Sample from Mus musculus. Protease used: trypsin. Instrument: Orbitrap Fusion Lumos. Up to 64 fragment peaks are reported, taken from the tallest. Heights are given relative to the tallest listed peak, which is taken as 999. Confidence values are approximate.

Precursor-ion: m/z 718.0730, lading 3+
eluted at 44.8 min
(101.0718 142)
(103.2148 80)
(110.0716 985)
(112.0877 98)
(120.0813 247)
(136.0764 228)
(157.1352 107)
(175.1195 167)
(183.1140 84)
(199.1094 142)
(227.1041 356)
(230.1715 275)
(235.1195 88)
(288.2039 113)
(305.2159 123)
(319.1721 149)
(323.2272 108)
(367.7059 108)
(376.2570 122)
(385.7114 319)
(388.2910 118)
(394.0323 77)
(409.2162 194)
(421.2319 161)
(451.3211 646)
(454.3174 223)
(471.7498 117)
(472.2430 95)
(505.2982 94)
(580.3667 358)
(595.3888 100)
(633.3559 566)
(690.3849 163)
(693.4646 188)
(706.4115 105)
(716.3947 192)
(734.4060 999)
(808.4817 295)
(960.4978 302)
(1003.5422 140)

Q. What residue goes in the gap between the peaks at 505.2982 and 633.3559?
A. With a residue mass of 128.0586, glutamine (Q) matches the gap of 128.0577.

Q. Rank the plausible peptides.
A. [TMTpro]-AEQTPELSALDLEK[TMTpro] (confidence 0.99)

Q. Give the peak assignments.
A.
ion	m/z
y1	451.3211
y2	580.3667
y4	808.4817
b1	376.2570
b2	505.2982
b3	633.3559
b4	734.4060
b6	960.4978
b4-H2O	716.3947
a4	706.4115
Q immonium	101.0718
whole tag	305.2159

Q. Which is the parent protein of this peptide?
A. Msx2-interacting protein (Spen, Q62504), residues 983 to 996.